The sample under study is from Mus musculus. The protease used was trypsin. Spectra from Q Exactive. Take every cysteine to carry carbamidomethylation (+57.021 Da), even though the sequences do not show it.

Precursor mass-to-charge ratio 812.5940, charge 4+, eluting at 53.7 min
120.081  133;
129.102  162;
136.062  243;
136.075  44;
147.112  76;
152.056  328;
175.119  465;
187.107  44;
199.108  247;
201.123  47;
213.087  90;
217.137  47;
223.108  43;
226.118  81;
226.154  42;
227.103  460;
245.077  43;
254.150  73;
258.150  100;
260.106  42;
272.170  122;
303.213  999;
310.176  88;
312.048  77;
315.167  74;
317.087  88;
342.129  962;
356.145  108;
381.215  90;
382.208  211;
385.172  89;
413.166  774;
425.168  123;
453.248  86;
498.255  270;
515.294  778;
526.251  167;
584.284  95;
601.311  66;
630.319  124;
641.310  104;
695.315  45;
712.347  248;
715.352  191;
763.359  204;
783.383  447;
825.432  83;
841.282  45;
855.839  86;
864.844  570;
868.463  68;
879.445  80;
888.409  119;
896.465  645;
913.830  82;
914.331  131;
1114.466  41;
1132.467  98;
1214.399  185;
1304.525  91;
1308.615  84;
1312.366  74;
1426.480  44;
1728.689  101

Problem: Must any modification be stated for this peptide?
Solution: Yes. Modification entry: phosphorylation on S18.

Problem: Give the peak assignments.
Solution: 175.119 -> y1 +R, 303.213 -> y2 +K, 515.294 -> y4 +PD, 258.150 -> y4++, 630.319 -> y5 +D, 888.409 -> y7 +EE, 1132.467 -> y9 +ED, 1304.525 -> y11 +GD, 913.830 -> y15++, 226.118 -> b3 +APG, 453.248 -> b5 +VQ, 584.284 -> b6 +M, 712.347 -> b7 +Q, 783.383 -> b8 +A, 896.465 -> b9 +I, 1308.615 -> b13, 1114.466 -> y9-H2O, 1728.689 -> y15-H3PO4, 864.844 -> y15-H3PO4++, 695.315 -> b7-NH3, 879.445 -> b9-NH3, 199.108 -> int PE-CO, 213.087 -> int DP, 227.103 -> int PE, 245.077 -> int ED, 254.150 -> int PGV, 260.106 -> int QM, 342.129 -> int PED, 356.145 -> int PEE, 382.208 -> int PGVQ, 413.166 -> int PEDA, 526.251 -> int PEDAI, 641.310 -> int PGVQMQ, 914.331 -> y15++ M+1

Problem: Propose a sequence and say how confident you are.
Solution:
1. APGVQMQAIPEDAIPEES(ph)GDEDEEDPDKR - 0.99

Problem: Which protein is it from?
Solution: Histone deacetylase 1 (Hdac1, O09106), residues 376 to 404.

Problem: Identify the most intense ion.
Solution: The peak at m/z 303.213 belongs to y2, i.e. the last 2 residues (KR), charge 1+.

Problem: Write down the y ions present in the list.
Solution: y1, y2, y4, y5, y7, y9, y11 and y15.